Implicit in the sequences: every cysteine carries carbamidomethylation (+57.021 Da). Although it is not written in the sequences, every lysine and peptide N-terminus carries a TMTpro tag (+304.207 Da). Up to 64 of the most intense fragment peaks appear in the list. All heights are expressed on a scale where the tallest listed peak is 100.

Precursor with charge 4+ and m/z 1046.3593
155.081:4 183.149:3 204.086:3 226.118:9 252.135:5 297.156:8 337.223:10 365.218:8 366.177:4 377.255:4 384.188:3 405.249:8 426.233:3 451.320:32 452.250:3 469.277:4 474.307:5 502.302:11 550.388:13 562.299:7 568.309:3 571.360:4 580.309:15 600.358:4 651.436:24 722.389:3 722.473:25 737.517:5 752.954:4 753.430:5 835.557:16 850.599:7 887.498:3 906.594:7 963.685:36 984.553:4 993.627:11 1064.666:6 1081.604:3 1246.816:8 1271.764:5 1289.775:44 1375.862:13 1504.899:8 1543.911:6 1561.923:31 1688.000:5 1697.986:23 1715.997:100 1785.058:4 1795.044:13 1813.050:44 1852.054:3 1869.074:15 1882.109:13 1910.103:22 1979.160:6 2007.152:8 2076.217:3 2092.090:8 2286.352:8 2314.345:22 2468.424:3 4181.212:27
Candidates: {"KLLPWEEGPGPPPPPLPGPLSQPQASALATVK": "secure, 99%"}
Modifications: only the fixed ones; Elemental formula: C177[13C]21H316N40[15N]6O51; Theoretical neutral mass: 4181.4074 Da; Precursor mass error: +0.2 ppm; Intensity explained: 87%; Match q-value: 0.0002; From protein: SH3 and multiple ankyrin repeat domains protein 1 (Shank1, Q9WV48); Residues: 1842-1873; Organism: Rattus norvegicus; Neutral mass: 4181.408 Da; Order taken from the database: P4-W5, P9-G10, P14-L16, P17-G18, P19-Q22, P23-Q24
Explained peaks: y1 451.320 | y2 550.388 | y3 651.436 | y4 722.473 | y5 835.557 | y6 906.594 | y7 993.627 | y8 1064.666 | y10 1289.775 | y16 1869.074 | b1 737.517 | b2 850.599 | b3 963.685 | b5 1246.816 | b6 1375.862 | b7 1504.899 | b7^2 752.954 | b8 1561.923 | b10 1715.997 | b11 1813.050 | b12 1910.103 | b13 2007.152 | b16 2314.345 | b18 2468.424 | y10-18 1271.764 | y16-17 1852.054 | b8-18 1543.911 | b10-18 1697.986 | b11-18 1795.044 | a10 1688.000 | a11 1785.058 | a12 1882.109 | a13 1979.160 | a16 2286.352 | int GP 155.081 | int QP 226.118 | int PGP 252.135 | int PQA 297.156 | int PLPG 365.218 | int PQAS 384.188 | int PPPL 405.249 | int PLSQ 426.233 | int PGPLS 452.250 | int PPPPL 502.302 | int PQASAL 568.309 | int PGPLSQ 580.309

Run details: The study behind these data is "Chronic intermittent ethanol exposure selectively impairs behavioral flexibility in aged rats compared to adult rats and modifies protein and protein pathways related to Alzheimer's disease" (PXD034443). The sample derives from Rattus norvegicus. The proteins were cleaved with trypsin. Measurements were performed with Q Exactive HF as the instrument.